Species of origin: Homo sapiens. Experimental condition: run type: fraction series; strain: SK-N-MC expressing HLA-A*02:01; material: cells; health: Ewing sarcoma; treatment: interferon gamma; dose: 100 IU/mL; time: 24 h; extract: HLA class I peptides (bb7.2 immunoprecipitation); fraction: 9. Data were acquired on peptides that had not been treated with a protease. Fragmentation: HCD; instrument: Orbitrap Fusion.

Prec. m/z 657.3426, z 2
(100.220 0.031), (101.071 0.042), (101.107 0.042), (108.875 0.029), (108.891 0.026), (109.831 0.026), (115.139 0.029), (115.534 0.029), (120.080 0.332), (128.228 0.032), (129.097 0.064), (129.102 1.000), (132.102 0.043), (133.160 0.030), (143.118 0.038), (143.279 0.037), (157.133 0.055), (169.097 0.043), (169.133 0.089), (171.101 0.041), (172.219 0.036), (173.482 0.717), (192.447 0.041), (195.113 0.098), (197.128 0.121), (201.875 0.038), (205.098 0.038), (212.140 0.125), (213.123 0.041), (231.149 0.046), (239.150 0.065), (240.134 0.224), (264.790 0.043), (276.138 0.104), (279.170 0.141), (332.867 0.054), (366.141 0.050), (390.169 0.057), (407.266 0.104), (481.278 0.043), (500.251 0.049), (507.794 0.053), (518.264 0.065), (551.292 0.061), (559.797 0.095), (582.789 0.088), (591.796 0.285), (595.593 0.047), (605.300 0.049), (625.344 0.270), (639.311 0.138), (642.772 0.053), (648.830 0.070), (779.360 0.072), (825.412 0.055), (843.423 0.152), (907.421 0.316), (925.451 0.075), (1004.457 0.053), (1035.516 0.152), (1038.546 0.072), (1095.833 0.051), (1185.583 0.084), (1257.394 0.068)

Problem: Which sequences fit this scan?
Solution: KM[Oxidation]LESSSQKFL (99%)

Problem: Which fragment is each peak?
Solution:
y1: 132.102
y2: 279.170
y3: 407.266
y9: 1038.546
y10: 1185.583
b2: 276.138
b4: 518.264
b5: 605.300
b7: 779.360
b8: 907.421
b9: 1035.516
b10^2: 591.796
b2-CH4SO: 212.140
b4-H2O: 500.251
b8-CH4SO: 843.423
b10-H2O^2: 582.789
a1: 101.107
parent-CH4SO^2: 625.344
parent-NH3^2: 648.830
M[Oxidation]LE internal: 390.169
imm(Q): 101.071
imm(F): 120.080

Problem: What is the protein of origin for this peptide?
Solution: ER membrane protein complex subunit 4 (EMC4, Q5J8M3), residues 121 to 131.

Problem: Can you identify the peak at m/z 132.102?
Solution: At m/z 132.102: y1, corresponding to the last residue (L), charge 1+.

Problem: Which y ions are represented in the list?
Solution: y1, y2, y3, y9 and y10.

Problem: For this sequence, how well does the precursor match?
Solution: Theoretical m/z 657.3421; mass error +0.7 ppm.